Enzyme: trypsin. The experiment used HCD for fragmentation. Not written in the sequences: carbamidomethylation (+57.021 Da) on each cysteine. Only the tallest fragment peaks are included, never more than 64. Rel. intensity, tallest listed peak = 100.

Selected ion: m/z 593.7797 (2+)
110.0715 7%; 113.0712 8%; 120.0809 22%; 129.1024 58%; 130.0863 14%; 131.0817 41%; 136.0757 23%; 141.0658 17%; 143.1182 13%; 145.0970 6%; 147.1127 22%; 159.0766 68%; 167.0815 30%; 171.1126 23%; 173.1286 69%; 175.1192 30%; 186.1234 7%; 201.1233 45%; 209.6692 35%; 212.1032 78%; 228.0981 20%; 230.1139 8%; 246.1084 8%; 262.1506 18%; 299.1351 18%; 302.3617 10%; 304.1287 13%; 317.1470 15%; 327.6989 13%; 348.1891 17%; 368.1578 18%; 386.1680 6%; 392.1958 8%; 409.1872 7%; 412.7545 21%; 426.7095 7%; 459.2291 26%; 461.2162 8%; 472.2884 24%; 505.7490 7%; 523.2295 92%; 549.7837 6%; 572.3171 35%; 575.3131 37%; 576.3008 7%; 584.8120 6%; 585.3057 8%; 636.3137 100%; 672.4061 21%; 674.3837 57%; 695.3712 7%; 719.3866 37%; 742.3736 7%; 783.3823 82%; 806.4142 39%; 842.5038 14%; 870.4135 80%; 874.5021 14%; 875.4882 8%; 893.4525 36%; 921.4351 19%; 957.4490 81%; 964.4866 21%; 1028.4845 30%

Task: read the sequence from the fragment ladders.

The precursor ion at m/z 593.7797 carries charge 2+, so its neutral mass is 1185.545 Da.

The y-ion series, read from the C-terminus, with a start of 19.018 (water plus a proton):
y1 175.1192: +156.1014 = R
y2 262.1506: +87.0314 = S
y3 409.1872: +147.0366 = M(+15.99)
y4 523.2295: +114.0423 = N
y5 636.3137: +113.0842 = L/I
y6 783.3823: +147.0686 = F
y7 870.4135: +87.0312 = S
y8 957.4490: +87.0355 = S
y9 1028.4845: +71.0355 = A
Beyond the last y ion, up to the whole peptide (MH+): 158.07 = a gap that may be A + S, or G + T (this step gives no order)

Reading from the N-terminal end, the b series starts at a proton (1.007):
b2 159.0766: +158.0693 = a gap that may be A + S, or G + T (this step gives no order)
b3 230.1139: +71.0373 = A
b4 317.1470: +87.0331 = S

What the steps support is (158.0693 Da)ASSFLNM[+15.9949]SR; they leave the rest open. Read L as L or I.

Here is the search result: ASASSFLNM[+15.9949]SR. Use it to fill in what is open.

The gap of 158.0693 is AS, calculated 158.069.
The whole peptide comes to 1185.545 Da, against 1185.545 measured.

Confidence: 0.99
Assigned peaks: y1 at 175.1192, y2 at 262.1506, y3 at 409.1872, y4 at 523.2295, y5 at 636.3137, y6 at 783.3823, y6^2 at 392.1958, y7 at 870.4135, y8 at 957.4490, y9 at 1028.4845, b2 at 159.0766, b3 at 230.1139, b4 at 317.1470, y4-64 at 459.2291, y5-64 at 572.3171, y6-64 at 719.3866, y7-64 at 806.4142, y7-18^2 at 426.7095, y8-64 at 893.4525, y9-64 at 964.4866, b2-18 at 141.0658, b3-18 at 212.1032, b4-18 at 299.1351, b5-18 at 386.1680, a2 at 131.0817, int. SAS-18 at 228.0981, int. SAS at 246.1084, immonium F at 120.0809